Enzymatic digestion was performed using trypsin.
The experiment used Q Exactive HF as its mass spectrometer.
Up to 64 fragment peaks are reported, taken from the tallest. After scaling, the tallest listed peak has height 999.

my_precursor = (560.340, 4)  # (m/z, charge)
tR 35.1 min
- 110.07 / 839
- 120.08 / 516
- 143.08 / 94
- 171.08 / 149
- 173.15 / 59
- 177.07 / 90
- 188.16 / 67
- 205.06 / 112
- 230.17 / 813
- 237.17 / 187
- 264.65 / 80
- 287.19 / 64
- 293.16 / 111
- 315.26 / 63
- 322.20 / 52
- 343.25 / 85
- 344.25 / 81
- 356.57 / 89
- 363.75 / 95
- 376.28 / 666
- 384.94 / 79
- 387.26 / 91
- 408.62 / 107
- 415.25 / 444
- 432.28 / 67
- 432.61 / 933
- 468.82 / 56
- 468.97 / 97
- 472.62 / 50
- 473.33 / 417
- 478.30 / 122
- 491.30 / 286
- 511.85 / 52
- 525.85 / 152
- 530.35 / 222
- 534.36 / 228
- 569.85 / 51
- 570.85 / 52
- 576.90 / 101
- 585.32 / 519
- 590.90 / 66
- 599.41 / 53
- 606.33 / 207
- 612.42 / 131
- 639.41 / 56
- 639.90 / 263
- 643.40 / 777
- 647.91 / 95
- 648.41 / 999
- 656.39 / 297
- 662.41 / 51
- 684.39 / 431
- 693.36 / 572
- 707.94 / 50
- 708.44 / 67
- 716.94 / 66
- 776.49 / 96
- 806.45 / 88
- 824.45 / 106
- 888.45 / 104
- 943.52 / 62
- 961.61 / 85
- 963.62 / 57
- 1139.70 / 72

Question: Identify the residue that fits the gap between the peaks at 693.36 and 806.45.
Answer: That is a gap of 113.09, so it matches leucine or isoleucine (L/I) (residue mass 113.08).

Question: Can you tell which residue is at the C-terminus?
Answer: K (lysine).

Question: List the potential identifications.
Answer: (tmt)-RK(tmt)PLNIDHLSDDK(tmt)
How sure: 90%
Other contenders: nothing close

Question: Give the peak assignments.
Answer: y1 376.28, y2 491.30, y3 606.33, y4 693.36, y5 806.45, b5++ 534.36, b5+++ 356.57, b6++ 590.90, b7++ 648.41, b7+++ 432.61, b8++ 716.94, b8+++ 478.30, b2-NH3++ 363.75, b4-NH3++ 468.82, b5-NH3++ 525.85, b7-H2O++ 639.41, b7-NH3++ 639.90, b8-H2O++ 707.94, b8-NH3++ 708.44, Imm-H 110.07, tag ion 230.17

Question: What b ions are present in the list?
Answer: b5, b6, b7 and b8.

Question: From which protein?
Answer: Troponin T, fast skeletal muscle (Tnnt3, Q9QZ47), residues 197 to 209.

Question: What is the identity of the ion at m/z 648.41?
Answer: The annotation at m/z 648.41 is b7++, which stands for the first 7 residues (RKPLNID), charge 2+.

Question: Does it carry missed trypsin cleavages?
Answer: 1, after R1.